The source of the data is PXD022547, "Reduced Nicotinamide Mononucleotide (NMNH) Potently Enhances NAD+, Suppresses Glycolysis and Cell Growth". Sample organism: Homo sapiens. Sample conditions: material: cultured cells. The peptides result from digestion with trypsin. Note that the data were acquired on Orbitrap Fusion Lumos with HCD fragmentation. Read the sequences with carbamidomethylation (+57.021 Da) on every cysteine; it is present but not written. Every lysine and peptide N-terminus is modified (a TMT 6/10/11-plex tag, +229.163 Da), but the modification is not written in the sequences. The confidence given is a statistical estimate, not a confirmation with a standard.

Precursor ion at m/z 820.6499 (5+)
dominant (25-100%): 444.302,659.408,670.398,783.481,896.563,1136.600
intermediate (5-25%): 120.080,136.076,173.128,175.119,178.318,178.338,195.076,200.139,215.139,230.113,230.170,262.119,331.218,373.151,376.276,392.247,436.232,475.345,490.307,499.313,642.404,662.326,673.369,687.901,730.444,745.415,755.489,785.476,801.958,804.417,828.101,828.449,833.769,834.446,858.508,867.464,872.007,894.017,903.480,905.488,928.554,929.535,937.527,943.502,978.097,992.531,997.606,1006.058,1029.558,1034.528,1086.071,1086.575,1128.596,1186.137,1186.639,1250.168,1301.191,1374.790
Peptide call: TLPELITQFNLTQVTCHSALLDLEKLPEFNR (confidence 99%)
Formula: C179[13C]8H302N44[15N]2O54S
Calculated mass: 4098.2229 Da
Error: -2.4 ppm
Backbone bonds with an ion: 21 of 30
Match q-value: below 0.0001
From protein: Nondiscriminating glutamyl-tRNA synthetase EARS2, mitochondrial (EARS2, Q5JPH6)
Residues: 326-356
Species: Homo sapiens
Peak assignments: y1 +R (175.119), y3 +FN (436.232), y5 +PE (662.326), y9 (1374.790), y9^2 (687.901), y10^2 +D (745.415), y11^2 +L (801.958), y12^2 +L (858.508), y13^2 +A (894.017), y14^2 +S (937.527), y15^2 +H (1006.058), y16^2 +C (1086.071), y17^2 +T (1136.600), y18^2 +V (1186.137), y19^2 +Q (1250.168), y19^3 (833.769), y20^3 +T (867.464), b1 +T (331.218), b2 +L (444.302), b4 +PE (670.398), b5 +L (783.481), b6 +I (896.563), b7 +T (997.606), a4 (642.404), a5 (755.489), int. IT (215.139), int. TQ (230.113), int. FN (262.119), immonium F (120.080), whole tag (230.170), y16^2 iso1 (1086.575), y18^2 iso1 (1186.639)